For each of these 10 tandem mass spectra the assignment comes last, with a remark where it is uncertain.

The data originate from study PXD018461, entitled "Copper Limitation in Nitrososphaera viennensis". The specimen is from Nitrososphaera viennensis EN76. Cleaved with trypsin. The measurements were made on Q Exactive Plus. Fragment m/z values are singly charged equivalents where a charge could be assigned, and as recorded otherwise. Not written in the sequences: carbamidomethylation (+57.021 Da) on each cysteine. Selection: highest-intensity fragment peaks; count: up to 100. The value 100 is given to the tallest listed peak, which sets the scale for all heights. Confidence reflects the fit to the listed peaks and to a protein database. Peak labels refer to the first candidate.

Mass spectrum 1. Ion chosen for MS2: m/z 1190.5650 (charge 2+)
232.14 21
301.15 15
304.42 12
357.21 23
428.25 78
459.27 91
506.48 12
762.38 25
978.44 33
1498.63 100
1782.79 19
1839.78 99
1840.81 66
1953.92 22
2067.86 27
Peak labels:
232.14  y2
357.21  internal-IKD
428.25  b4
459.27  y4
762.38  y7
978.44  y9
1498.63  y13
1782.79  y17
1839.78  y18
Putative IDs:
#1 AIKDLGGGGLSCCLSETSDNLGR (confidence 90%)
Formula: C95H162N30O37S2; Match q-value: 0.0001; Protein: Phosphoribosylformylglycinamidine synthase subunit PurL (purL, A0A060HNR8); Precursor neutral mass: 2379.115 Da

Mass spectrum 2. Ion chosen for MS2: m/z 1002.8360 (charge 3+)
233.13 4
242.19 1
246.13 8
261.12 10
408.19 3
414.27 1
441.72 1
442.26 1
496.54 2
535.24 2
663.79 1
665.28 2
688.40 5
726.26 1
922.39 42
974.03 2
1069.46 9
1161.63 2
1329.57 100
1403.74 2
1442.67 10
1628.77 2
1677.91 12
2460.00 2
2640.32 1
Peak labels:
233.13  internal-PY-28
242.19  b2
261.12  internal-PY
408.19  internal-PYF
414.27  a4
442.26  b4
535.24  y9^2+
665.28  y11^2+
688.40  b6
726.26  y6
922.39  y8
1069.46  y9
1329.57  y11
1442.67  y12
1628.77  y14
1677.91  b15
Putative IDs:
#1 KIAEFVGQDKYVSVLPYFPVCSSCGR (confidence 90%)
Formula: C136H208N34O39S2; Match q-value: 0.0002; Protein: Lysine--tRNA ligase (lysS, A0A060HGF0); Precursor neutral mass: 3005.486 Da

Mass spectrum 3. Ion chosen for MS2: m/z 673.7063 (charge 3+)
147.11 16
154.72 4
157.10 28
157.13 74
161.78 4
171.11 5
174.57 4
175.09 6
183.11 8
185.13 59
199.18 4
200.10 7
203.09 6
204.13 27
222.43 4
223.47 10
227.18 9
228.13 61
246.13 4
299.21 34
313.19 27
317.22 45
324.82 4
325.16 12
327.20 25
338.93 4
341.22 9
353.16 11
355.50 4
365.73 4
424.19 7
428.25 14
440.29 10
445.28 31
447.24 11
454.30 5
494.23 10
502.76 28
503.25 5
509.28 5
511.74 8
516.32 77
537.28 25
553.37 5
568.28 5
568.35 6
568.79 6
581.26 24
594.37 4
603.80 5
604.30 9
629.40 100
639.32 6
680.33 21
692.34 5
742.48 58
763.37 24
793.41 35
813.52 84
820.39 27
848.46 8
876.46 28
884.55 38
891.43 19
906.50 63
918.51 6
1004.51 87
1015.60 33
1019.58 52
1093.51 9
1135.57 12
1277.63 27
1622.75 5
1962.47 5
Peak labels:
147.11  y1
157.13  a2
171.11  internal-LG
175.09  internal-MA-28
185.13  b2
199.18  internal-LL-28
200.10  internal-AQ
203.09  internal-MA
204.13  y2
227.18  internal-LL
299.21  y3-18
313.19  internal-LAQ
317.22  y3
353.16  internal-SGAH
428.25  y4-17
445.28  y4
502.76  b10^2+
509.28  a6
516.32  y5
537.28  b6
568.28  b11^2+
603.80  b12^2+
629.40  y6
639.32  b13^2+
742.48  y7
763.37  b8
813.52  y8
848.46  a9
876.46  b9
884.55  y9
1004.51  b10
1015.60  y10
1277.63  b13
Putative IDs:
#1 LASGAHPEIQMAALLAQLGK (confidence 99%)
Formula: C89H151N25O26S; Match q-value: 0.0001; Protein: Replication factor C small subunit (rfcS, A0A060HG31); Precursor neutral mass: 2018.097 Da

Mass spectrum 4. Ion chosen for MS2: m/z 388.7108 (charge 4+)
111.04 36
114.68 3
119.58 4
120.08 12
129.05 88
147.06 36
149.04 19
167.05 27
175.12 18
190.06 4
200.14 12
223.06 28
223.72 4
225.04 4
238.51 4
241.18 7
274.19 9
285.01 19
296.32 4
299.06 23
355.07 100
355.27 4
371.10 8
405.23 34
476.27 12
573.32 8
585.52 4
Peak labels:
120.08  imm F
175.12  y1
200.14  a2
274.19  y2
405.23  y3
476.27  y4
573.32  y5
Putative IDs:
#1 NIFQHKNPPAMVR (confidence 90%)
Formula: C69H110N22O17S; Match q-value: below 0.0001; Protein: 2-amino-3,7-dideoxy-D-threo-hept-6-ulosonate synthase (aroGFH, A0A060HNK9); Precursor neutral mass: 1550.814 Da

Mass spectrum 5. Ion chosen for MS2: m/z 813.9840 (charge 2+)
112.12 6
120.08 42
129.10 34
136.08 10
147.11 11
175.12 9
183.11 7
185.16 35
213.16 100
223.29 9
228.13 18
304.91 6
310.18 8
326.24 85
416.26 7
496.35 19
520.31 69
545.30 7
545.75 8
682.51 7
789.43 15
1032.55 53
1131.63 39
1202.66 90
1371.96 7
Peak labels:
175.12  y1
185.16  a2
213.16  b2
326.24  b3
416.26  y4
496.35  b5
789.43  y7
1032.55  y9
1131.63  y10
1202.66  y11
Putative IDs:
#1 VLLVAVDKMLELAGR (confidence 99%)
Formula: C73H131N19O20S; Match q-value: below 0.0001; Protein: Uncharacterized protein (NVIE_022030, A0A060HIR4); Precursor neutral mass: 1625.953 Da

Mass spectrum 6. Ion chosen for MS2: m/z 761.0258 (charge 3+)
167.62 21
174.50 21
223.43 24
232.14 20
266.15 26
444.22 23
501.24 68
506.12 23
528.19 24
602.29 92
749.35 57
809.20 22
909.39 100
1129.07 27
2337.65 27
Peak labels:
232.14  y2
444.22  y4
501.24  y5
602.29  y6
749.35  y7
909.39  y8
Putative IDs:
#1 MDDFAENIPLLICFTGPDGR (confidence 90%)
Formula: C100H153N25O32S2; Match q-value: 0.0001; Protein: histidine kinase (NVIE_015250, A0A060HQF2); Precursor neutral mass: 2280.056 Da

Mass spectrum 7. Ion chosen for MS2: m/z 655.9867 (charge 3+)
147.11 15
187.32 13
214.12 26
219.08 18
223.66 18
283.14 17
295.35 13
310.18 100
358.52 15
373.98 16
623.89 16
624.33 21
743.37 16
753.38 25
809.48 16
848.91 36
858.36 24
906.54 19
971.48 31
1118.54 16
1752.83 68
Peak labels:
147.11  y1
214.12  b3
283.14  internal-PNA
310.18  y2
624.33  y5
753.38  y6
971.48  y8
1118.54  y9
1752.83  y16
Putative IDs:
#1 GGVGPNAGHTFAFEGKEYK (confidence 90%)
Formula: C89H128N24O27; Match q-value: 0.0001; Protein: Adenylosuccinate synthetase (purA, A0A060HL88); Precursor neutral mass: 1964.938 Da

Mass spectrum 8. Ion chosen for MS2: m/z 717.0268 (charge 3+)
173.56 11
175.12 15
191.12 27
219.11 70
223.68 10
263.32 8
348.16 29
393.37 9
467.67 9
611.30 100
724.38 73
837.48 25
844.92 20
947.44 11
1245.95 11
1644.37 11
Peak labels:
175.12  y1
191.12  a2
219.11  b2
348.16  b3
611.30  y5
724.38  y6
837.48  y7
844.92  y14^2+
Putative IDs:
#1 FAEISKYSEQELIGQNHR (confidence 90%)
Formula: C94H145N27O31; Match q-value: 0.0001; Protein: histidine kinase (NVIE_026350, A0A060HK76); Precursor neutral mass: 2148.059 Da

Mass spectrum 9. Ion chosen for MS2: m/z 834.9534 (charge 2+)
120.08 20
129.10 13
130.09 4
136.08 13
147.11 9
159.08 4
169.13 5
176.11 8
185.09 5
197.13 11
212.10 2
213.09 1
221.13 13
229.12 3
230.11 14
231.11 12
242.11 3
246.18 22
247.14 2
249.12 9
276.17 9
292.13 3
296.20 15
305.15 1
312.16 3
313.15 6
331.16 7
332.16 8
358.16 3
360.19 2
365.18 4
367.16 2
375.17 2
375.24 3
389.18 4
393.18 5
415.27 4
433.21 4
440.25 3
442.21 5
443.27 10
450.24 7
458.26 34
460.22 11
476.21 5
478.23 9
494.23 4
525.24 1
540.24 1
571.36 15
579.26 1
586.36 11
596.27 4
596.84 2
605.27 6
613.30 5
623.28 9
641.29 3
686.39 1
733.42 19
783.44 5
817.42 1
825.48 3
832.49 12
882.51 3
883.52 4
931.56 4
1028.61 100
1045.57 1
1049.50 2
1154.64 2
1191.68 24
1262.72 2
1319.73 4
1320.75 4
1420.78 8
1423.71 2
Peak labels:
120.08  imm F
129.10  y1-18
130.09  y1-17
136.08  imm Y
147.11  y1
159.08  internal-TG
169.13  internal-PV-28
185.09  internal-PD-28
197.13  internal-PV
212.10  internal-TGA-18
213.09  internal-PD
221.13  a2
230.11  internal-TGA
231.11  b2-18
246.18  y2
247.14  internal-VF
249.12  b2
276.17  internal-FK
292.13  internal-GAY
296.20  internal-PVV
312.16  internal-PDV
331.16  internal-TTGA
332.16  b3-18
360.19  internal-YPV
375.24  internal-VFK
389.18  b4-18
393.18  internal-TGAY
440.25  y4-18
443.27  internal-PVVF
450.24  a5
458.26  y4
460.22  b5-18
478.23  b5
571.36  internal-PVVFK
586.36  y5
613.30  a6
623.28  b6-18
641.29  b6
733.42  y6
832.49  y7
931.56  y8
1028.61  y9
1191.68  y10
1262.72  y11
1319.73  y12
1420.78  y13
Putative IDs:
#1 FTTGAYPVVFKPDVK (confidence 99%)
Formula: C81H121N17O21; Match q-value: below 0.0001; Protein: Putative Mg-chelatase subunit (NVIE_008220, A0A060HIB4); Precursor neutral mass: 1667.892 Da

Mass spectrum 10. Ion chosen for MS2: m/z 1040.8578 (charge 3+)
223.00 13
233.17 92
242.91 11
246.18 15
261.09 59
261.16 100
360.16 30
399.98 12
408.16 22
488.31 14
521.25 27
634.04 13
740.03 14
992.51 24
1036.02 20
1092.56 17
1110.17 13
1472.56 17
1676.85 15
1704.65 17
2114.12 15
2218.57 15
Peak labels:
233.17  a2
246.18  y2
261.09  internal-ME
261.16  b2
360.16  internal-MEV
408.16  internal-FME
488.31  y4
521.25  b4
Putative IDs:
#1 LFMEVFNGLSGPDNNEVEDKNLVAELVK (confidence 60%)
Precursor neutral mass: 3119.552 Da